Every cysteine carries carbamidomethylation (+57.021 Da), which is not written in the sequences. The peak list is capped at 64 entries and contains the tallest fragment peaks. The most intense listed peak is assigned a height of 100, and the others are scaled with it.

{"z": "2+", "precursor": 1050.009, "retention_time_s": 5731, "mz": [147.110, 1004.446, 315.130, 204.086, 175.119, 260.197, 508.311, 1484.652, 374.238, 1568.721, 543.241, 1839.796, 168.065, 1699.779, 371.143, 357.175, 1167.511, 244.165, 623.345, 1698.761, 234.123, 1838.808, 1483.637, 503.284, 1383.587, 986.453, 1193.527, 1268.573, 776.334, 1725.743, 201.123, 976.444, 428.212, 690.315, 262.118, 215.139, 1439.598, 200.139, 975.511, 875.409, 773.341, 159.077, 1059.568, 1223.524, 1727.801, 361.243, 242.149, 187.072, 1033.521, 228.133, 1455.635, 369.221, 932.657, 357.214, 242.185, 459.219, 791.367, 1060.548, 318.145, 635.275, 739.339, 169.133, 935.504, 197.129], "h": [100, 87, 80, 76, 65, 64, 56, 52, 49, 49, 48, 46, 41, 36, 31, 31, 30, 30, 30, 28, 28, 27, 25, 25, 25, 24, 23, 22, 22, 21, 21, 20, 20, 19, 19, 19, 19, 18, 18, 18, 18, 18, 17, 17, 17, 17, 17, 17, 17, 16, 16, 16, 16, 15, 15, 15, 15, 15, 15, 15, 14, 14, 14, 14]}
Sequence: NFDENRVEYTGGTLENLK
Estimated probability: 99%
Formula: C90H139N25O33; Share of listed intensity explained: 29%; Cleavages seen: 10 of 17; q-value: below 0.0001; Measured neutral mass: 2098.003 Da; Stretches of unproven order: N1-F2, D3-R6, G11-T13, L17-K18
Fragment annotation: 1004.446 is b8+, 260.197 is y2+, 374.238 is y3+, 1839.796 is b16+, 357.175 is internal LEN, 1167.511 is b9+, 234.123 is a2+, 1483.637 is b13+, 503.284 is y4+, 1268.573 is b10+, 776.334 is b6+, 1725.743 is b15+, 976.444 is a8+, 262.118 is b2+, 875.409 is b7+, 357.214 is y3-NH3+, 242.185 is y2-H2O+

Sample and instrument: Organism of origin: Schistosoma mansoni. Sample details: material: male head; time: adult, 45 days after mouse infection; sex: male. Digestion was done with trypsin.